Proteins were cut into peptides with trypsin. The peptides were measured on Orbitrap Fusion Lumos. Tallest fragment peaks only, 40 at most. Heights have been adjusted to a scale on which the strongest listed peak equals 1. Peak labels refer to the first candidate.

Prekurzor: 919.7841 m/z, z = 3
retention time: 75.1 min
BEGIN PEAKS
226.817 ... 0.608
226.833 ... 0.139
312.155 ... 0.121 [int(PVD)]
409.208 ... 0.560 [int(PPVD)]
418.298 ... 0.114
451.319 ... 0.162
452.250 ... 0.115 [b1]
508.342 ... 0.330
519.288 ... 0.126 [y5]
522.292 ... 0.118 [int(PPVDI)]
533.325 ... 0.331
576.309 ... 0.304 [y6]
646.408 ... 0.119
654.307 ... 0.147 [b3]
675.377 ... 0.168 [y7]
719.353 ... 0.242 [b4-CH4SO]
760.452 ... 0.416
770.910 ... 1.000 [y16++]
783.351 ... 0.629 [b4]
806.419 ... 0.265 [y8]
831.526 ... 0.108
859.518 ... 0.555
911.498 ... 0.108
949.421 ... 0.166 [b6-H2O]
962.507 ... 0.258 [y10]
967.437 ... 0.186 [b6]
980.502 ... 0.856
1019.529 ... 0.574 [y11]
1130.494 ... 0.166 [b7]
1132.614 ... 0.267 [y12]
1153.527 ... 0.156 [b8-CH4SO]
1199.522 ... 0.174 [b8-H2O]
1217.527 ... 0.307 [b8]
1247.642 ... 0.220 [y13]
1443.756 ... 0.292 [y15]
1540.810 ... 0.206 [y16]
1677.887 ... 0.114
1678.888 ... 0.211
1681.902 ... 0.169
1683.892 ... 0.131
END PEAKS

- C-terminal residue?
  Residue: arginine (R).

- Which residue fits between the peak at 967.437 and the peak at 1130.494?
  The spacing of 163.057 matches tyrosine (Y), whose residue mass is 163.063.

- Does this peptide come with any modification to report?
  Yes, list a TMTpro tag on the N-terminus and oxidation on M1.

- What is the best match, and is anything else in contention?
  (tmtpro)-M(ox)SDEPSYSPPVDIGGVMVGGTVSR (prob. 99%)
Further peaks fit a co-eluting peptide: (tmtpro)-LDLNVPMEDGK(tmtpro), 2+, precursor 920.01. Ions: y1 = 451.32, y2 = 508.34, b2 = 533.33, b3 = 646.41, b4 = 760.45, b5 = 859.52, y6 = 980.50